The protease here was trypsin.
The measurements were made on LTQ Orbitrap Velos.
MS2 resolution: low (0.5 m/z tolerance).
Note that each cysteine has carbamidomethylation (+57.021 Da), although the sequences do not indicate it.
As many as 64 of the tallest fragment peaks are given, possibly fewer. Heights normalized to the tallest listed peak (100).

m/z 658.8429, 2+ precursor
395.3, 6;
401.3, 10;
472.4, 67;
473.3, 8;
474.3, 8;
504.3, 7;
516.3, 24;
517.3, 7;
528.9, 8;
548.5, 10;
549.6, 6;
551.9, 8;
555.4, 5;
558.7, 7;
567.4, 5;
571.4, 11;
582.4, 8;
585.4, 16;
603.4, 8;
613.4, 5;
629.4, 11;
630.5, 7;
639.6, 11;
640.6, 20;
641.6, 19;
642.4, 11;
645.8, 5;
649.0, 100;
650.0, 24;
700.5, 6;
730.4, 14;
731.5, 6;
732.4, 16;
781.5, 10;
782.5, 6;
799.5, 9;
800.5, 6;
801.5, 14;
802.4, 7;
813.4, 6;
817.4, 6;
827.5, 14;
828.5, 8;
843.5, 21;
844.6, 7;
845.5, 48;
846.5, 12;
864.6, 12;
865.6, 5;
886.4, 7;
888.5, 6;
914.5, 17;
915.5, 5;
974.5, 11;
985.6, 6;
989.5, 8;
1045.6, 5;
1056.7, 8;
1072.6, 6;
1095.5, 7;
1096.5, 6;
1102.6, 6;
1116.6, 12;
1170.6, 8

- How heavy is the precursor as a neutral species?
  1315.671 Da, the result of (m/z minus 1.00728) times 2.

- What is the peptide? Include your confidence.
  DEARLTLDAANK, secure

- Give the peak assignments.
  [(732.4, "y(7)"), (845.5, "y(8)"), (1072.6, "y(10)"), (472.4, "b(4)"), (585.4, "b(5)"), (799.5, "b(7)"), (914.5, "b(8)"), (985.6, "b(9)"), (1056.7, "b(10)"), (1170.6, "b(11)"), (613.4, "y(6)-H2O"), (827.5, "y(8)-H2O"), (567.4, "b(5)-H2O"), (781.5, "b(7)-H2O"), (473.3, "b(4) isotope"), (846.5, "y(8) isotope"), (915.5, "b(8) isotope")]